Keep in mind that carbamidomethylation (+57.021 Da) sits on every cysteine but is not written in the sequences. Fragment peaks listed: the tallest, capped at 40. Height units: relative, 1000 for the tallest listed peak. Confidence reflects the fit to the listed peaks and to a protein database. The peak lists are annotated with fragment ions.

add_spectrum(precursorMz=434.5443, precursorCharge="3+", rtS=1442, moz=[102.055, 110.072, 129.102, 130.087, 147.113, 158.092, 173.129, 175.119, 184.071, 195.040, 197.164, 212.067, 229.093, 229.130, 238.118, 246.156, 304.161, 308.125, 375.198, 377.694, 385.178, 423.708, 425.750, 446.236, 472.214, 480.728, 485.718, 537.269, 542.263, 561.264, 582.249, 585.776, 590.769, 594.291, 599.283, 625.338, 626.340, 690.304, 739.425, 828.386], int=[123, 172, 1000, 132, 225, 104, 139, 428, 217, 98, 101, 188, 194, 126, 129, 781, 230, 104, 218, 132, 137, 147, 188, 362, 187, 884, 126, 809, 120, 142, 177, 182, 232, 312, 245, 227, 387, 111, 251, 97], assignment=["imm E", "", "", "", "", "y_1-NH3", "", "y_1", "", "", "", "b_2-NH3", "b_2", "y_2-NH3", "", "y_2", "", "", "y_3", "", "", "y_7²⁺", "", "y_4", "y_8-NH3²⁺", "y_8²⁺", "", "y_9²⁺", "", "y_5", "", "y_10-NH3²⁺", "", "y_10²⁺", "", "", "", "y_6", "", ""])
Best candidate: NNLNREDAEAR (confidence 99%)
Cleavages seen: 10 of 10 | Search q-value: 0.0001 | Neutral mass: 1300.611 Da | Order not shown by the fragments: none

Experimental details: The sample analysed here came from Mus musculus. The sample: genotype: wild type; material: intestine; extract: integral membrane fraction (carbonate-extracted); time: adult. For digestion, trypsin was used.